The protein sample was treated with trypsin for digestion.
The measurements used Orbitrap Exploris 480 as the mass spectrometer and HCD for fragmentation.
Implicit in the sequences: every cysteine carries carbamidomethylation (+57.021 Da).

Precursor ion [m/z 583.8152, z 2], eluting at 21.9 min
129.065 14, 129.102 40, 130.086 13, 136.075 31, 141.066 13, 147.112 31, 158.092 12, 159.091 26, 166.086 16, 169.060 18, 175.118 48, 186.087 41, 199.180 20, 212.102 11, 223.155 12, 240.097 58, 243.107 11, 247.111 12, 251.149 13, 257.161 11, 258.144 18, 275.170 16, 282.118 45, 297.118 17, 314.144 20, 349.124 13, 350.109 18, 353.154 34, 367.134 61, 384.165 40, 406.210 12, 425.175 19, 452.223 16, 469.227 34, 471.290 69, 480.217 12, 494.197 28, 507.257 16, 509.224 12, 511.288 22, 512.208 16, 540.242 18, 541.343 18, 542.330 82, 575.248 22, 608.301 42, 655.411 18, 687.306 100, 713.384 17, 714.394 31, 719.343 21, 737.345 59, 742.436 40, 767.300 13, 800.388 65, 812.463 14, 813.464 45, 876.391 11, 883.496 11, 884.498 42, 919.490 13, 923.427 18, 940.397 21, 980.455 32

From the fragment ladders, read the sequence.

The precursor appears at m/z 583.8152 with charge 2+; its neutral mass is 1165.616 Da.

Stepping through the y ions from the C-terminus, beginning from water plus a proton (19.018):
y1 147.112: +128.094 = K
y2 275.170: +128.058 = Q
y4 471.290: +196.120 = possibly P + V (order not shown)
y5 542.330: +71.040 = A
y6 655.411: +113.081 = L/I
y7 742.436: +87.025 = S
Interval from the last y ion to the full peptide (MH+): 424.19 = an unread stretch

b series from the N-terminal end, starting value H+ (1.007):
b ion 240.097: +239.090 = an unread stretch
b ion 297.118: +57.021 = G
b ion 425.175: +128.057 = Q
b ion 512.208: +87.033 = S

Putting the steps together: [239.090 Da]GQSLA[196.120 Da]QK. This is not a full sequence. Read L as L or I.

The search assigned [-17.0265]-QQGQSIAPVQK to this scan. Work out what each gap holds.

Gap 239.090 -> [-17.0265]-QQ (239.091)
Gap 196.120 -> PV (196.121)
Calculated mass 1165.609 Da; observed 1165.616 Da.

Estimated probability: 90%
Matched peaks: 129.102 y1-H2O; 130.086 y1-NH3; 147.112 y1; 212.102 a2; 240.097 b2; 257.161 y2-H2O; 258.144 y2-NH3; 275.170 y2; 297.118 b3; 314.144 int. QGQ; 425.175 b4; 471.290 y4; 494.197 b5-H2O; 512.208 b5; 542.330 y5; 655.411 y6; 742.436 y7